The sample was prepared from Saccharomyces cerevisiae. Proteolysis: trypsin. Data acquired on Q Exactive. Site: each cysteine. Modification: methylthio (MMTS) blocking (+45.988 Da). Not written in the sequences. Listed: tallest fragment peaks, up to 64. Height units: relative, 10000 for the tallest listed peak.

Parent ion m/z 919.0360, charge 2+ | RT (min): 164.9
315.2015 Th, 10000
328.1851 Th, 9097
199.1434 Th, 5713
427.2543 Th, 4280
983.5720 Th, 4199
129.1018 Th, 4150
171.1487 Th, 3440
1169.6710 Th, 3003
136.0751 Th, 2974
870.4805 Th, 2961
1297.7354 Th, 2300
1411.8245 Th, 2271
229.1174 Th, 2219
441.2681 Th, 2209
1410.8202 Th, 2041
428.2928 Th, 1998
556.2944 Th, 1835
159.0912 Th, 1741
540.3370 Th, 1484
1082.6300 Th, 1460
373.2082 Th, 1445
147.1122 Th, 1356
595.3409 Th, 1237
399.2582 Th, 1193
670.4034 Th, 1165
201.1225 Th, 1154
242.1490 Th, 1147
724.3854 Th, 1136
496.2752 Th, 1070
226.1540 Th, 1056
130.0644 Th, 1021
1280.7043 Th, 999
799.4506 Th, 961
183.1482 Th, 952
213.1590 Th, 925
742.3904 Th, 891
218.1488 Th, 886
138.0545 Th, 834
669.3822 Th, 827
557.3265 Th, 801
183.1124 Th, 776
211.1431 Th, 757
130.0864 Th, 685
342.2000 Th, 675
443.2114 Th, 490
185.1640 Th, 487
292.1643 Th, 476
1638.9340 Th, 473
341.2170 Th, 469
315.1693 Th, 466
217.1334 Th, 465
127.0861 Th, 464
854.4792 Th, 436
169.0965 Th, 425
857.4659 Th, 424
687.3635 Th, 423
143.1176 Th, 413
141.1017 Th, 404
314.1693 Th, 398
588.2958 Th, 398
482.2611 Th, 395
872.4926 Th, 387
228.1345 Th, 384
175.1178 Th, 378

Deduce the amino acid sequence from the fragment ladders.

The neutral mass is 1836.057 Da for the 2+ precursor at m/z 919.0360.

y series, C-terminal residue first, counted from water plus a proton (19.018):
y1 147.1122: +128.0944 = K
y2 218.1488: +71.0366 = A
y3 315.2015: +97.0527 = P
y5 557.3265: +242.1250 = a gap, perhaps E + L/I, or K + N
y6 670.4034: +113.0769 = L/I
y7 799.4506: +129.0472 = E
y8 870.4805: +71.0299 = A
y9 983.5720: +113.0915 = L/I
y10 1082.6300: +99.0580 = V
y11 1169.6710: +87.0410 = S
y12 1297.7354: +128.0644 = Q
y13 1410.8202: +113.0848 = L/I
y15 1638.9340: +228.1138 = a gap, perhaps D + L/I, or E + V
Final y -> MH+: 198.13 = a gap consistent with V + V

The b-ion series, read from the N-terminus, with a start of 1.007 (one proton):
b2 199.1434: +198.1361 = a gap consistent with V + V
b3 328.1851: +129.0417 = E
b4 427.2543: +99.0692 = V
b5 540.3370: +113.0827 = L/I

Reading, N- to C-terminus: [198.1361]EVLQSVLAEL[242.1250]PAK (unresolved stretches are given as masses). Leu and Ile weigh the same, so both are written L.

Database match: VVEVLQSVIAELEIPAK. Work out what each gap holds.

Gap 198.1361 -> VV (198.137)
Gap 242.1250 -> EI (242.127)
The peptide's calculated mass is 1836.061 Da.

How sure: 99%
Annotated peaks: y_1-H2O+ at 129.10, y_1-NH3+ at 130.09, internal PA-CO at 141.10, y_1+ at 147.11, internal PA at 169.10, a_2+ at 171.15, internal IP-CO at 183.15, internal VL-CO at 185.16, b_2+ at 199.14, y_2-NH3+ at 201.12, internal IP at 211.14, internal VL at 213.16, y_2+ at 218.15, internal VE at 229.12, internal LQ at 242.15, internal IAE at 314.17, y_3+ at 315.20, b_3+ at 328.19, internal VLQ at 341.22, internal EVL at 342.20, a_4+ at 399.26, b_4+ at 427.25, internal VEVL at 441.27, internal AELE at 443.21, b_5+ at 540.34, y_5+ at 557.33, y_6+ at 670.40, y_7+ at 799.45, y_8+ at 870.48, y_9+ at 983.57, y_10+ at 1082.63, y_11+ at 1169.67, y_12-NH3+ at 1280.70, y_12+ at 1297.74, y_13+ at 1410.82, y_13+ isotope at 1411.82, y_15+ at 1638.93